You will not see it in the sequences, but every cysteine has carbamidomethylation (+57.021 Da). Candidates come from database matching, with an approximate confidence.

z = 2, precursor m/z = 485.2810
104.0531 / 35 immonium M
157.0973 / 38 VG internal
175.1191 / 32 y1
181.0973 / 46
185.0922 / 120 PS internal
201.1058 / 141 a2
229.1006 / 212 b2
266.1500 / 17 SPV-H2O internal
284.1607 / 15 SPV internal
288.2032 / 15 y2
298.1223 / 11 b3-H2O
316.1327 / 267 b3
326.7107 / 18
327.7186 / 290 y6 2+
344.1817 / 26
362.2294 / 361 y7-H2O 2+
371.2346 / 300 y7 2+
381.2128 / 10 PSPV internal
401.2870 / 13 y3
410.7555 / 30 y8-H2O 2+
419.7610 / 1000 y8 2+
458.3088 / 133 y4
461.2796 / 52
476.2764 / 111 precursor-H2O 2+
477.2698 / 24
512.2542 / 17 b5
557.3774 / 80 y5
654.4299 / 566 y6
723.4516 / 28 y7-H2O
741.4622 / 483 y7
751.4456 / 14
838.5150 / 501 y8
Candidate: MPSPVGLLR (very strong, 99%)
Molecular formula: C43H76N12O11S
Theoretical neutral mass: 968.5477 Da
Precursor mass error: -0.3 ppm
Intensity explained: 96%
Bond coverage: 8 of 8
Neutral mass: 968.547 Da
Order taken from the database: none

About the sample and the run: The sample: run type: standard. The data were collected using HCD fragmentation. Material: synthetic peptides.